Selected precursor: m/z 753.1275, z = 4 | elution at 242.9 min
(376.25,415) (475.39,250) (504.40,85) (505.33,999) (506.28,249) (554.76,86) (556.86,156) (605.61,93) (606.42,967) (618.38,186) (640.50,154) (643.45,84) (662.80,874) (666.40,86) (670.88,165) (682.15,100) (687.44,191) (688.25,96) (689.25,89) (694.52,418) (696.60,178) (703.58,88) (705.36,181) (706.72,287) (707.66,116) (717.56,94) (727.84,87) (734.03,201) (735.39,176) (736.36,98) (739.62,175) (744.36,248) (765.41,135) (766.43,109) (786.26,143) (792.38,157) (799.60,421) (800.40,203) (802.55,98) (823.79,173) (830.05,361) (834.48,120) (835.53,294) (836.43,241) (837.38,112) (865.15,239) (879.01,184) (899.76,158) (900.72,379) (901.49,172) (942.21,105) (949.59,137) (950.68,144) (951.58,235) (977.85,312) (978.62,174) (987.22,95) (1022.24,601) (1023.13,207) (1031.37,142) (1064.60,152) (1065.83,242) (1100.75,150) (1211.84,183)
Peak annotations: 376.25 is y1, 505.33 is y2, 618.38 is y3, 705.36 is y4, 792.38 is y5, 554.76 is y9²⁺, 666.40 is b3, 765.41 is b4, 949.59 is b6, 1064.60 is b7, 606.42 is b8²⁺, 799.60 is b11²⁺, 865.15 is b12²⁺, 900.72 is b13²⁺, 1022.24 is b16²⁺, 687.44 is y4-H2O, 506.28 is y2 iso1, 688.25 is y4-H2O iso1
Sequences that fit: {"[+229.1629]-LC[+57.0215]YVALDFEQEMATAASSSSLEK[+229.1629] as its M+1 isotope": 0.45, "[+229.1629]-LC[+57.0215]YVALDFEQ[+0.9840]EMATAASSSSLEK[+229.1629]": 0.40}

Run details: The biological material was derived from Rattus norvegicus. Sample details: strain: Han Wistar (RjHan:WI); time: 12 weeks on diet; diet: CDAA and CSAA animals mixed in one TMT plex. Proteins were proteolysed with trypsin. The peptide ions were fragmented by CID; the mass spectrometer was Orbitrap Fusion Lumos. Fragments were measured at unit resolution, so match them within 0.5 m/z.